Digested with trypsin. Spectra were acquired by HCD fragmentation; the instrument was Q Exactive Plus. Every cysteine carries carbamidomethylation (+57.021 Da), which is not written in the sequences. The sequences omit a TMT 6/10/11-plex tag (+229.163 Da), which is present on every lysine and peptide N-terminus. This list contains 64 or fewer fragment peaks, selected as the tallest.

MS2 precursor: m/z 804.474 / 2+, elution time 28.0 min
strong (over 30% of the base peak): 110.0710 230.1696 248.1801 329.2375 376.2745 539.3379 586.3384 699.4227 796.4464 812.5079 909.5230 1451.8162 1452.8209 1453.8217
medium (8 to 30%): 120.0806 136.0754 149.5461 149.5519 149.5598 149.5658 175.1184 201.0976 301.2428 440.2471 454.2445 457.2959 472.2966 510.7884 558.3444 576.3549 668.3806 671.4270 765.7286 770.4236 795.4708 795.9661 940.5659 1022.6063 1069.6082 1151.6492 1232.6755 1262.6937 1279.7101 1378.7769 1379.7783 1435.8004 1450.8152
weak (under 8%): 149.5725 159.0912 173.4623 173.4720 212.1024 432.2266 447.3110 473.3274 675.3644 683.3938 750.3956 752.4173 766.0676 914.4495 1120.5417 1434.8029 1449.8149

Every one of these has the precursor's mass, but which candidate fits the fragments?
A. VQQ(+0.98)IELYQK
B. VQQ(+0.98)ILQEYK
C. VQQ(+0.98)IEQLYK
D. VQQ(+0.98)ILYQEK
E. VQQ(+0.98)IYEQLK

Option B: VQQ(+0.98)ILQEYK. b and y ion matches: 10 for A, 16 for B, 12 for C, 12 for D and 10 for E.

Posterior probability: 0.99
Interpreted peaks: 136.0754 [imm(Y)], 230.1696 [cleaved tag], 301.2428 [a1], 329.2375 [b1], 376.2745 [y1], 457.2959 [b2], 539.3379 [y2], 558.3444 [a3], 586.3384 [b3], 668.3806 [y3], 671.4270 [a4], 699.4227 [b4], 795.4708 [precursor-H2O++], 795.9661 [precursor-NH3++], 796.4464 [y4], 812.5079 [b5], 909.5230 [y5], 940.5659 [b6], 1022.6063 [y6], 1069.6082 [b7], 1151.6492 [y7], 1232.6755 [b8], 1279.7101 [y8]